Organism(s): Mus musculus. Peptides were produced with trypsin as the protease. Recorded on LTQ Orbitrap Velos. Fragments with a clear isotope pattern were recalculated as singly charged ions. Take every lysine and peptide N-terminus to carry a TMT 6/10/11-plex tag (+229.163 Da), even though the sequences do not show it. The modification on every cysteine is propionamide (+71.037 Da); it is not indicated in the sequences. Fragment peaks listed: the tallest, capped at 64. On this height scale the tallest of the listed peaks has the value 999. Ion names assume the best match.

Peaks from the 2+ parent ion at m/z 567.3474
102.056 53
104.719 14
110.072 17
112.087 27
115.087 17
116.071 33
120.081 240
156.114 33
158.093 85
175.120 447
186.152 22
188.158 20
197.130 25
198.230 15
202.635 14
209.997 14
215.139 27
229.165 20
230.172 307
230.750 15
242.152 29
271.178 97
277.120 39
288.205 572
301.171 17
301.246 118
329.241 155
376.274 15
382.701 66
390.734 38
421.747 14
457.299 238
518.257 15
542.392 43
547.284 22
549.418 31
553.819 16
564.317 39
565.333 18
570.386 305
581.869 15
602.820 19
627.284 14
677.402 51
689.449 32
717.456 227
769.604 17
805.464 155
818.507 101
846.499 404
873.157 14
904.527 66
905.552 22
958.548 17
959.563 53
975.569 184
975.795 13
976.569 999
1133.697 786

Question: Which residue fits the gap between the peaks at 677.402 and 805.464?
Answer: The gap is 128.062, which matches glutamine (Q), residue mass 128.059.

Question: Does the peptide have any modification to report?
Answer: No, there is none to report.

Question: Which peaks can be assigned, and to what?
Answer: y1 +R at 175.12; y2 +I at 288.21; y4 +FE at 564.32; y5 +L at 677.40; y6 +Q at 805.46; b1 +V at 329.24; b2 +Q at 457.30; b3 +L at 570.39; b4 +F at 717.46; b5 +E at 846.50; y1-NH3 at 158.09; y2-NH3 at 271.18; a1 at 301.25; a3 at 542.39; a5 at 818.51; p at 1133.70; internal QL at 242.15; internal FE at 277.12; imm. E at 102.06; imm. R-NH3 at 112.09; imm. F at 120.08; cleaved tag at 230.17

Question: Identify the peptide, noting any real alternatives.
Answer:
* VQLFEIR [almost certain]

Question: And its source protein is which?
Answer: Arrestin domain-containing protein 1 (Arrdc1, Q99KN1), residues 4 to 10.

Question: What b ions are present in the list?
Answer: b1, b2, b3, b4 and b5.

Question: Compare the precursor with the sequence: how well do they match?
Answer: The calculated value is m/z 567.3476, and the resulting error is -0.4 ppm.